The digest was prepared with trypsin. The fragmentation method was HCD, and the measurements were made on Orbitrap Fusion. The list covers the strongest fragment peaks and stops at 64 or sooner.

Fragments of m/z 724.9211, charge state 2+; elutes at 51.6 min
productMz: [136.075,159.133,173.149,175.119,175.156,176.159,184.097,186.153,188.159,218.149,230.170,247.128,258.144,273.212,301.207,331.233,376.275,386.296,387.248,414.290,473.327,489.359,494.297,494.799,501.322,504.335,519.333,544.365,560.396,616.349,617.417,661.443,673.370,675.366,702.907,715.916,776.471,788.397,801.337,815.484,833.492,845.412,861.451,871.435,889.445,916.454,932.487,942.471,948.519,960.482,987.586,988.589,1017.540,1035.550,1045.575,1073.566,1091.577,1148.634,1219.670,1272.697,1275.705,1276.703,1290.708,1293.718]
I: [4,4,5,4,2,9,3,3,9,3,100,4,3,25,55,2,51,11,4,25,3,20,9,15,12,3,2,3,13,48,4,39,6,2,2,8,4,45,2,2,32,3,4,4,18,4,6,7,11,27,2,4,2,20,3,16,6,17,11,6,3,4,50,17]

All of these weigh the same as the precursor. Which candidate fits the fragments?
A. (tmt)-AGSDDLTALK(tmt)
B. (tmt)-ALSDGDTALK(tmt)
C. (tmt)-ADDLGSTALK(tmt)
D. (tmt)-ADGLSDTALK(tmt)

B fits best. Compare the matched b and y ions: 10 for A, 18 for B, 10 for C and 12 for D.

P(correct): 0.99
Peak assignments: y1 (376.275); y2 (489.359); y3 (560.396); y4 (661.443); y5 (776.471); y6 (833.492); y7 (948.519); y8 (1035.550); y9 (1148.634); b1 (301.207); b2 (414.290); b3 (501.322); b4 (616.349); b5 (673.370); b6 (788.397); b7 (889.445); b8 (960.482); b9 (1073.566); y6-H2O (815.484); y8-H2O (1017.540); b7-H2O (871.435); b8-H2O (942.471); a1 (273.212); a2 (386.296); a3 (473.327); a7 (861.451); a8 (932.487); a9 (1045.575); precursor-H2O^2 (715.916); intact tag (230.170)